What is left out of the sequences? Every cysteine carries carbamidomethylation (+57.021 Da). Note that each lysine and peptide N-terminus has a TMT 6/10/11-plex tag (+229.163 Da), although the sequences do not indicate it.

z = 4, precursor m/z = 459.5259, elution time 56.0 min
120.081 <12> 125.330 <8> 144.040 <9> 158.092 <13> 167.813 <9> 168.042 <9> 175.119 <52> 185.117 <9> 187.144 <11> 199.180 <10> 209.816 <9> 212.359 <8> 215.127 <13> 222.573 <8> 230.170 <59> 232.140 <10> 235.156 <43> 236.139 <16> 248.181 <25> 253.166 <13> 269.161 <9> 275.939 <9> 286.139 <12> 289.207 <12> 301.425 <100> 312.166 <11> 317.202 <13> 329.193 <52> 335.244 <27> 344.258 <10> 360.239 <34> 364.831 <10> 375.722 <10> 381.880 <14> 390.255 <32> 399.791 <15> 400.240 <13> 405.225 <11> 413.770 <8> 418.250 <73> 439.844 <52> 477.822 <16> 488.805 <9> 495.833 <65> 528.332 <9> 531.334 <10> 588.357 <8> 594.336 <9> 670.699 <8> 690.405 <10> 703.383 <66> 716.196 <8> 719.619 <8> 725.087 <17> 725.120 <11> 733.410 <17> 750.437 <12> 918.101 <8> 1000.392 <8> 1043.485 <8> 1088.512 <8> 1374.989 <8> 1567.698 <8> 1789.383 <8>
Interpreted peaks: 158.092 -> y1-NH3; 175.119 -> y1; 230.170 -> cleaved tag; 232.140 -> y2; 286.139 -> int LGD; 289.207 -> a1; 312.166 -> y3-NH3; 317.202 -> b1; 329.193 -> y3; 375.722 -> y7^2; 390.255 -> a2; 400.240 -> b2-H2O; 418.250 -> b2; 531.334 -> b3; 588.357 -> b4; 703.383 -> b5; 733.410 -> y7-NH3; 750.437 -> y7
Likeliest peptide: STLGDLLRPPARPGR
Match confidence: very high, 99%
Mods: only the fixed ones
Formula: C77[13C]4H140N25[15N]O22
Monoisotopic mass: 1834.0740 Da
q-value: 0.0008
Organism: Mus musculus
Precursor neutral mass: 1834.074 Da
Residues whose order the peaks leave open: L6-R8, P9-R12

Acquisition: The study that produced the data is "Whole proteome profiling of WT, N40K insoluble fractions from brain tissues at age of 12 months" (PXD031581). The sample analysed here came from Mus musculus. Conditions of this sample: run type: fraction series; material: hippocampus; time: 12 months of age; extract: RIPA-insoluble fraction (8 M urea, 2% SDS); tmt mix: wild type and N40K transgenic; fraction: 29. The enzyme used for digestion was trypsin. Acquisition: HCD on Q Exactive HF.